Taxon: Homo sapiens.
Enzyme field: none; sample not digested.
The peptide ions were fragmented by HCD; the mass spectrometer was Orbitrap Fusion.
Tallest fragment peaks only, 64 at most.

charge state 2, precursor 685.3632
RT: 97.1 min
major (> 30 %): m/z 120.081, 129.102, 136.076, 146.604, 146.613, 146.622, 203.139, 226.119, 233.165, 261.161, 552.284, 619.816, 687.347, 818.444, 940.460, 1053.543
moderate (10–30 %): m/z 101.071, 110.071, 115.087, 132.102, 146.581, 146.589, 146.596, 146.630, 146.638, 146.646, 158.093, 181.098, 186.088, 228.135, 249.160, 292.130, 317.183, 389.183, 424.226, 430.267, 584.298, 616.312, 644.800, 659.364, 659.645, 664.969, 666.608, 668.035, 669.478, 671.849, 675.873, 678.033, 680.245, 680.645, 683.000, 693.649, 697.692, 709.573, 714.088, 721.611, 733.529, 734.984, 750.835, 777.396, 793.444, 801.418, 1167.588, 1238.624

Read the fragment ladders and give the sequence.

The neutral mass is 1368.712 Da for the 2+ precursor at m/z 685.3632.

Beginning at water plus a proton (19.018), read the y ions from the C-terminus:
y1 132.102: +113.084 = L/I
y2 203.139: +71.037 = A
y3 317.183: +114.044 = N
y4 430.267: +113.084 = L/I
y? 818.444: +388.177 = an open gap
Beyond the last y ion, up to the whole peptide (MH+): 551.28 = an open gap

The b series is read from the N-terminus and starts from a proton (1.007):
b2 261.161: +260.154 = possibly F + L/I
b3 424.226: +163.065 = Y
b4 552.284: +128.058 = Q
b6 777.396: +225.112 = possibly P + Q
b7 940.460: +163.064 = Y
b8 1053.543: +113.083 = L/I
b9 1167.588: +114.045 = N
b10 1238.624: +71.036 = A
Step from the last b ion to MH+ less water: 113.08 = L/I

Putting the steps together: [gap 260.154]YQ[gap 225.112]YLNAL. This is not a full sequence. Each L may be isoleucine.

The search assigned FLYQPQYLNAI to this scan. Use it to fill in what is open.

The gap of 260.154 is FL, calculated 260.152.
The gap of 225.112 is PQ, calculated 225.111.
Calculated mass 1368.708 Da; observed 1368.712 Da.

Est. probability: 99%
What each peak is: 132.102 [y1]; 203.139 [y2]; 317.183 [y3]; 430.267 [y4]; 818.444 [y7]; 261.161 [b2]; 424.226 [b3]; 552.284 [b4]; 777.396 [b6]; 940.460 [b7]; 1053.543 [b8]; 1167.588 [b9]; 1238.624 [b10]; 801.418 [y7-NH3]; 233.165 [a2]; 158.093 [internal-NA-CO]; 186.088 [internal-NA]; 226.119 [internal-QP]; 228.135 [internal-LN]; 292.130 [internal-YQ]; 389.183 [internal-YQP]; 616.312 [internal-PQYLN]; 687.347 [internal-PQYLNA]; 101.071 [imm(Q)]; 120.081 [imm(F)]; 136.076 [imm(Y)]